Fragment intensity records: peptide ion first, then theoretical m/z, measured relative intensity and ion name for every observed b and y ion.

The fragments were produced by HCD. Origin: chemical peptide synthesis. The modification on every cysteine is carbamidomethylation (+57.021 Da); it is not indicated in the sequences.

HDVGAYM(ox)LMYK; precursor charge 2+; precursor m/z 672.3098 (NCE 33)
147.113	29	y1
253.093	100	b2
310.176	39	y2
322.145	5	b6++
351.172	5	y5++
352.162	15	b3
395.663	25	b7++
409.183	4	b4
441.217	18	y3
480.220	13	b5
554.301	9	y4
643.283	24	b6
701.336	9	y5
790.319	31	b7
864.399	6	y6
903.403	21	b8
935.437	3	y7
992.458	15	y8
1034.443	12	b9
1091.526	20	y9
1197.507	2	b10
1206.553	14	y10

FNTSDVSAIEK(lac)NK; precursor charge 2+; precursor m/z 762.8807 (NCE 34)
147.113	22	y1
261.156	36	y2
262.119	85	b2
363.166	16	b3
461.272	51	y3
565.225	6	b5
590.314	58	y4
703.398	36	y5
774.436	33	y6
861.468	100	y7
960.536	47	y8
1075.563	40	y9
1162.595	48	y10
1263.643	35	y11

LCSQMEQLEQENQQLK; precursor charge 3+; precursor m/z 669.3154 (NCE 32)
147.113	50	y1
260.197	15	y2
274.122	25	b2
361.154	7	b3
380.203	6	y6++
388.255	16	y3
444.233	4	y7++
489.213	25	b4
508.754	2	y8++
516.314	8	y4
565.296	2	y9++
620.253	31	b5
630.357	41	y5
749.296	14	b6
759.400	100	y6
877.354	32	b7
887.458	45	y7
990.438	8	b8
1016.501	32	y8
1119.481	1	b9
1129.585	17	y9
1257.643	1	y10
1386.686	2	y11

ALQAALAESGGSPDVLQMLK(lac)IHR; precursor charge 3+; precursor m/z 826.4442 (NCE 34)
175.119	57	y1
185.128	47	b2
312.178	60	y2
313.187	64	b3
313.193	64	y4++
384.224	47	b4
425.262	38	y3
455.261	46	b5
499.284	4	y7++
568.345	17	b6
605.360	6	y9++
625.378	49	y4
639.382	5	b7
711.400	38	y11++
738.462	35	y5
754.916	7	y12++
783.427	5	y13++
811.938	8	y14++
855.454	20	y15++
855.457	20	b9
869.503	58	y6
912.479	5	b10
919.975	7	y16++
955.494	16	y17++
969.500	8	b11
997.561	90	y7
1047.554	4	y19++
1083.577	5	b21++
1110.645	79	y8
1324.741	11	y10
1421.793	100	y11
1508.825	9	y12
1565.847	7	y13
1622.868	12	y14
1709.900	10	y15

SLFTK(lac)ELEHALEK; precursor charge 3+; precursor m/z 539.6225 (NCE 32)
147.113	54	y1
195.123	27	y3++
201.123	100	b2
276.155	24	y2
299.171	2	y5++
325.181	3	b5++
348.192	5	b3
389.239	18	y3
420.235	3	y7++
449.239	6	b4
460.277	24	y4
484.756	4	y8++
579.295	1	b9++
584.814	45	y9++
597.336	29	y5
635.338	70	y10++
649.356	1	b5
708.872	90	y11++
726.378	21	y6
765.414	2	y12++
839.462	36	y7
968.505	40	y8
1168.621	21	y9

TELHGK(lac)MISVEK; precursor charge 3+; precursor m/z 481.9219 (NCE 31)
147.113	63	y1
231.098	24	b2
231.632	1	y4++
276.155	32	y2
344.182	10	b3
353.694	1	y6++
369.693	12	b6++
453.752	2	y7++
462.256	60	y4
481.241	36	b4
482.263	100	y8++
535.271	2	b9++
550.792	45	y9++
575.340	28	y5
584.805	1	b10++
607.334	33	y10++
649.326	14	b11++
671.855	28	y11++
706.380	21	y6
738.378	19	b6
869.419	15	b7
906.496	5	y7
963.518	41	y8
982.503	1	b8
1069.535	1	b9
1100.577	4	y9

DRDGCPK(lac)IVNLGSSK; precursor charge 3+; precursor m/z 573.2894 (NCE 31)
147.113	53	y1
161.092	7	y3++
234.145	12	y2
246.145	3	y5++
272.135	6	b2
303.166	4	y6++
321.177	18	y3
378.198	26	y4
387.162	11	b3
491.282	17	y5
509.301	1	y9++
557.827	24	y10++
605.325	37	y6
699.346	1	b12++
704.394	81	y7
817.478	100	y8
1114.647	1	y10

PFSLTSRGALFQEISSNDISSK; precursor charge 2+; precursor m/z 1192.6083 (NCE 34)
147.113	38	y1
234.145	23	y2
245.128	29	b2
332.160	76	b3
434.261	18	y4
445.245	22	b4
663.331	82	y6
734.370	16	y13++
1207.580	48	y11
1835.929	100	b17

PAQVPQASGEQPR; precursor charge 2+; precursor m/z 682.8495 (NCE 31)
169.097	9	b2
175.119	9	y1
272.172	8	y2
297.156	66	b3
396.224	20	b4
400.230	2	y3
436.715	1	y8++
485.241	15	y9++
493.277	1	b5
529.273	10	y4
586.294	4	y5
744.363	9	y7
779.405	1	b8
872.422	3	y8
969.475	100	y9
1068.543	10	y10
1196.602	4	y11
1267.639	2	y12

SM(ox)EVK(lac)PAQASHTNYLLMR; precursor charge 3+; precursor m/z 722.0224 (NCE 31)
175.119	69	y1
235.075	52	b2
348.199	4	y5++
364.117	61	b3
405.221	2	y6++
416.199	5	b7++
463.186	27	b4
515.747	2	b9++
524.274	7	y8++
532.328	2	y4
603.308	7	y10++
663.302	9	b5
667.338	5	y11++
678.317	11	b12++
702.856	12	y12++
735.338	15	b13++
751.383	100	y13++
809.434	13	y6
851.441	65	y14++
873.412	9	b15++
900.975	13	y15++
965.496	4	y16++
1030.487	2	b9
1047.540	13	y8
1117.519	1	b10
1134.572	18	y9
1205.609	20	y10
1333.668	4	y11
1404.705	2	y12
1501.758	24	y13

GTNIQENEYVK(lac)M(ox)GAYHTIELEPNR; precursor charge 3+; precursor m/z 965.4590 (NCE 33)
159.076	15	b2
175.119	47	y1
273.119	77	b3
386.215	100	y3
515.257	31	y4
628.341	39	y5
643.305	7	b6
700.352	17	y12++
757.384	77	y6
773.870	23	y13++
870.468	29	y7
873.928	48	y14++
923.462	36	y15++
971.516	77	y8
1004.993	27	y16++
1069.497	18	b18++
1069.515	18	y17++
1108.575	65	y9
1126.536	31	y18++
1191.057	16	y19++
1255.081	18	b21++
1255.087	18	y20++
1271.638	43	y10
1342.675	12	y11
1399.696	74	y12
1546.732	16	y13
1746.848	11	y14

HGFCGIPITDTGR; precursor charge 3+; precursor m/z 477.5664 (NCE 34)
175.119	13	y1
195.088	19	b2
232.140	2	y2
251.597	4	b4++
280.108	1	b5++
333.188	64	y3
342.156	13	b3
380.203	14	y7++
448.215	8	y4
502.187	10	b4
549.263	97	y5
559.208	77	b5
662.347	37	y6
672.292	37	b6
759.400	100	y7

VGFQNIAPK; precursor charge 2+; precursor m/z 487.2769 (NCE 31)
147.113	71	y1
157.097	51	b2
244.166	78	y2
304.166	7	b3
315.203	50	y3
335.698	1	y6++
409.232	15	y7++
428.287	15	y4
432.224	3	b4
542.330	40	y5
546.267	1	b5
670.388	57	y6
730.388	8	b7
817.457	34	y7
874.478	100	y8

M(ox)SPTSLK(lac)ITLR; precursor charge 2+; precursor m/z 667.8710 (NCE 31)
175.119	80	y1
235.075	74	b2
389.251	19	y3
433.175	3	b4
502.335	19	y4
550.837	26	y9++
702.451	66	y5
815.535	17	y6
902.567	31	y7
1003.615	49	y8
1100.667	100	y9
1160.623	1	b10